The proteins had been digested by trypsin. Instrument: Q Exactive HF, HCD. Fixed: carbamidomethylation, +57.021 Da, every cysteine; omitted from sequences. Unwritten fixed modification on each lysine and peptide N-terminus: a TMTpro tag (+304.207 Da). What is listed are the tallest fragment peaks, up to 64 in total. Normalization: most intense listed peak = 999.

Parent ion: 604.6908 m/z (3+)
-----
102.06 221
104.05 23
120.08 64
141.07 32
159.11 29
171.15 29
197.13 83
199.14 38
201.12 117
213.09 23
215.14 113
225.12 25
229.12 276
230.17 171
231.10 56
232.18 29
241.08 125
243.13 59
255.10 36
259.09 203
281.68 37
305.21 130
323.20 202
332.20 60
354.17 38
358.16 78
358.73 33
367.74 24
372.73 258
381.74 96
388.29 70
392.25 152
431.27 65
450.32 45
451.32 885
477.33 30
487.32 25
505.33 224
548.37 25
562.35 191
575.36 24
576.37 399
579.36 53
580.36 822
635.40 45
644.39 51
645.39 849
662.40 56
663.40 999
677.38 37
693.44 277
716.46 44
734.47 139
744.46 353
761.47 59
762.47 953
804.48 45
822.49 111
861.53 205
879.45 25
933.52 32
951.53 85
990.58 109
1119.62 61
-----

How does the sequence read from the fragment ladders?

For precursor m/z 604.6908 and charge 3+: neutral mass 1811.051 Da.

y fragments, read from the C-terminus, starting with one water and one proton (19.018):
y1 451.32: +432.30 = K(+304.21)
y2 580.36: +129.04 = E
y3 693.44: +113.08 = L/I
y4 822.49: +129.05 = E
y5 951.53: +129.04 = E
From the last y ion to the whole peptide (MH+): 860.53 = a gap, not read here

b ions: N-terminus first, starting mass one proton (1.007):
b1 392.25: +391.24 = S with the terminal +304.21
b2 505.33: +113.08 = L/I
b3 576.37: +71.04 = A
b4 663.40: +87.03 = S
b5 762.47: +99.07 = V
b6 861.53: +99.06 = V
b7 990.58: +129.05 = E
b8 1119.62: +129.04 = E
Mass difference, last b ion to MH+ minus H2O: 674.43 = a gap, not read here

Match = SLASVVEELEK, mass (calc.) = 1811.054 Da. The steps do not tell L from I, so the letters chosen there are not shown by the ladders.

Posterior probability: 99%
Ions assigned: 451.32: y1, 580.36: y2, 693.44: y3, 822.49: y4, 951.53: y5, 392.25: b1, 505.33: b2, 576.37: b3, 663.40: b4, 762.47: b5, 861.53: b6, 990.58: b7, 1119.62: b8, 562.35: y2-H2O, 281.68: y2-H2O²⁺, 804.48: y4-H2O, 933.52: y5-H2O, 487.32: b2-H2O, 645.39: b4-H2O, 744.46: b5-H2O, 477.33: a2, 548.37: a3, 635.40: a4, 734.47: a5, 171.15: internal VV-CO, 199.14: internal VV, 201.12: internal VE-CO, 215.14: internal EL-CO, 225.12: internal EL-H2O, 229.12: internal VE, 231.10: internal EE-CO, 241.08: internal EE-H2O, 243.13: internal EL, 259.09: internal EE, 358.16: internal VEE, 102.06: immonium E, 305.21: cleaved tag